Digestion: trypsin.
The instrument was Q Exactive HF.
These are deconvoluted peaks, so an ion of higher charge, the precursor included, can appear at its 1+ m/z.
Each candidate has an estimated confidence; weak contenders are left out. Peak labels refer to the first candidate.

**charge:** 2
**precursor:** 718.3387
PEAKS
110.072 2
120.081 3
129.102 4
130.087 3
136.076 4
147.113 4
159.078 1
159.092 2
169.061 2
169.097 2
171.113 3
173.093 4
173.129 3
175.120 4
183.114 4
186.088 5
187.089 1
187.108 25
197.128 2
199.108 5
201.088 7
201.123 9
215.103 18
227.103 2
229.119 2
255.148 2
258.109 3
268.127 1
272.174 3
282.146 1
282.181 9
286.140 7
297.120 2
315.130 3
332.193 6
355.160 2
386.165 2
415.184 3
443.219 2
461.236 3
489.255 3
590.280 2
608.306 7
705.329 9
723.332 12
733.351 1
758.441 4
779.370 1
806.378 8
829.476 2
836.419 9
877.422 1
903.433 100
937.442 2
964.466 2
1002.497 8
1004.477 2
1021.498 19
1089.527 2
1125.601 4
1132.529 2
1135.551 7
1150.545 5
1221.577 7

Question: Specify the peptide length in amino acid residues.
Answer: Residues: 13.

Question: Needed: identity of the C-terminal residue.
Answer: K (lysine).

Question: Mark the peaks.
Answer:
- imm F, 120.081
- y1-H2O+, 129.102
- y1-NH3+, 130.087
- y1+, 147.113
- a2+, 187.108
- b2+, 215.103
- int AEG, 258.109
- b3-H2O+, 268.127
- b3+, 286.140
- int EGQ-H2O, 297.120
- int EGQ, 315.130
- y3+, 332.193
- int AEGQ, 386.165
- b4+, 415.184
- y4+, 461.236
- y5+, 608.306
- y6+, 723.332
- y7+, 836.419
- y9-NH3+, 1004.477
- y9+, 1021.498
- y10-H2O+, 1132.529
- y10+, 1150.545
- y11+, 1221.577

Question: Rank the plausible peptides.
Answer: DVAEGQIDFEGQK [0.99]

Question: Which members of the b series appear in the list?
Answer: b2, b3 and b4.